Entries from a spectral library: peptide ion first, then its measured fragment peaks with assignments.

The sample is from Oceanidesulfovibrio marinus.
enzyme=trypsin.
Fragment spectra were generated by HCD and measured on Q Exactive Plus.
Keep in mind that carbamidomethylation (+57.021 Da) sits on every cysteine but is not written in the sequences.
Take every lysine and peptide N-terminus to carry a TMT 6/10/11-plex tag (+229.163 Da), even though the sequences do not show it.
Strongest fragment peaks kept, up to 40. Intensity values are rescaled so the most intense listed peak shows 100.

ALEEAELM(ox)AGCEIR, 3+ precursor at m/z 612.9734
102.055|44 immonium E
110.071|12
136.076|10
175.119|41 y1
180.102|25
201.086|17 internal EA
220.218|10
229.118|18
230.170|26 intact tag
239.094|16
241.092|11
248.180|10
288.202|30 y2
299.061|10
300.062|12
301.057|12
301.206|10 b1
355.069|33
356.069|57
357.066|66
358.067|67
372.208|10
376.274|22
414.290|12 b2
436.731|12
543.333|28 b3
563.841|12
577.273|12 y4
591.638|20 p-CH4SO³⁺
634.297|64 y5
672.375|65 b4
705.333|87 y6
719.880|17
743.412|58 b5
788.370|37 y7-CH4SO
844.460|12 a6
852.369|30 y7
872.455|100 b6
901.455|11 y8-CH4SO
985.539|17 b7
Confidence in the match: 99%

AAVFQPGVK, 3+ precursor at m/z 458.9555
101.071|16 immonium Q
110.071|44
120.081|86 immonium F
136.076|22
141.102|13
149.023|12
163.133|39
169.097|15
175.119|21
197.128|15
221.059|11
230.170|88 intact tag
248.180|35
266.692|26
315.212|16 y4²⁺
316.193|16
329.239|13
344.213|11
345.197|16
345.216|16
365.238|11
372.243|21 b2
376.275|99 y1
414.291|13
447.313|31
463.307|100
471.312|70 b3
475.342|11 y2
477.303|41
527.375|12
532.364|31 y3
576.391|44
608.373|15
614.352|39
618.379|26 b4
629.418|47 y4
631.378|28
757.445|16
758.445|27
782.443|18
Confidence in the match: 99%

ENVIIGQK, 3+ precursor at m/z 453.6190
101.071|4 immonium Q
110.072|7
120.081|3
143.118|25 internal IG-CO
145.061|12
158.092|9 internal GQ-CO
171.113|4 internal IG
175.119|4
186.087|4 internal GQ
197.128|11
225.123|8
230.150|21
230.170|24 intact tag
243.665|6
244.157|10 y2-NH3²⁺
264.154|5
269.124|7
272.668|6 y3-NH3²⁺
294.144|35
312.154|10
323.171|9
351.165|19
359.212|4 b1
363.196|3
363.697|4
369.176|9
376.275|55 y1
435.332|23
473.255|37 b2
487.307|6 y2-NH3
489.359|9
504.334|17 y2
544.328|29 a3
561.355|69 y3
564.337|4
572.323|100 b3
637.431|8
657.413|7 y4-NH3
674.439|33 y4
685.407|44 b4
Confidence in the match: 99%

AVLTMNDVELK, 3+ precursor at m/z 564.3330
104.053|19 immonium M
110.071|100
120.081|6
175.119|11
187.108|6
197.128|6
230.077|11 internal ND
230.170|15 intact tag
246.091|4 internal MN
301.206|5 b1
305.161|4
344.109|10
361.117|8 internal MND
376.275|63 y1
392.736|11
400.275|15 b2
406.734|27
457.192|4
487.762|6
489.359|59 y2
491.281|12
508.262|13
513.359|28 b3
549.313|6
576.370|6
596.395|11 b4-H2O
600.392|10 y3-H2O
604.365|18
614.407|38 b4
618.402|53 y3
636.346|20
673.480|7
675.402|59
717.466|7 y4
745.447|11 b5
747.376|4
765.388|33
812.461|5
878.473|22
974.518|28 b7
Confidence in the match: 99%

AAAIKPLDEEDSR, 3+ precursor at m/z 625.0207
110.072|4
112.087|2 immonium R-NH3
158.092|4 y1-NH3
175.119|11 y1
220.238|7
230.170|14 intact tag
245.124|3 y2-NH3
248.180|4
262.151|100 y2
273.212|3 a1
301.207|5 b1
372.244|4 b2
377.177|3 y3
443.281|4 b3
457.315|19 b5²⁺
506.221|2 y4
556.368|3 b4
562.382|3 b7²⁺
572.276|6
584.829|3
593.342|2
619.016|3 p-H2O³⁺
619.346|3 p-NH3³⁺
619.898|20 b8²⁺
635.263|9 y5
684.420|2 b9²⁺
684.919|4 b9²⁺ iso1
748.940|4 b10²⁺
751.405|2 y11²⁺
786.924|2 y12²⁺
805.953|3
806.453|52 b11²⁺
822.446|3
822.944|3
849.964|2 b12²⁺
857.964|8
858.464|15
960.428|6 y8
1454.778|2
1455.764|2
Confidence in the match: 99%